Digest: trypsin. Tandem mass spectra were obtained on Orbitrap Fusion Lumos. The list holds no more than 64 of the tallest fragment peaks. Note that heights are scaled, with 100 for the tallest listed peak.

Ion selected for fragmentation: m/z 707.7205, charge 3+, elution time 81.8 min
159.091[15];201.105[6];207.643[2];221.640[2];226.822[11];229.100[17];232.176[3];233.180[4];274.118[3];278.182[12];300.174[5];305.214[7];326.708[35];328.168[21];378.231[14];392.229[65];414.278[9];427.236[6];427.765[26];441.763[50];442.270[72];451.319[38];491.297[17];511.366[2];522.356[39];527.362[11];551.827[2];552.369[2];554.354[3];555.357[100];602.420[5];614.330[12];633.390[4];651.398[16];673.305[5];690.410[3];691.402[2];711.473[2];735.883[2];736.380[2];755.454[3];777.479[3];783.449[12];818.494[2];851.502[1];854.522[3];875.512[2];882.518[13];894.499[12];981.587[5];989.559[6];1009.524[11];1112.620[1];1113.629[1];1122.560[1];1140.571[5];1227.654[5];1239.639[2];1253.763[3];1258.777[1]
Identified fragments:
451.319,y1
522.356,y2
651.398,y3
894.499,y5
1009.524,y6
1140.571,y7
1239.639,y8
442.270,b1
221.640,b1++
555.357,b2
278.182,b2++
326.708,b3++
783.449,b4
392.229,b4++
882.518,b5
441.763,b5++
981.587,b6
491.297,b6++
1112.620,b7
1227.654,b8
614.330,b8++
735.883,b10++
633.390,y3-H2O
690.410,y4-H2O
1122.560,y7-H2O
414.278,a1
527.362,a2
755.454,a4
854.522,a5
201.105,internal PM-CO
229.100,internal PM
328.168,internal PMV
427.236,internal PMVV
673.305,internal PMVVMD
159.091,immonium W
305.214,cleaved tag
736.380,b10++ 13C
1113.629,b7 13C
Peptide: (+304.21)-HIPMVVMDWGEAK(+304.21) (99%)
Elemental formula: C84[13C]14H155N19[15N]4O24S2
Monoisotopic mass: 2120.1408 Da
Residues the ladder does not order: W9-G10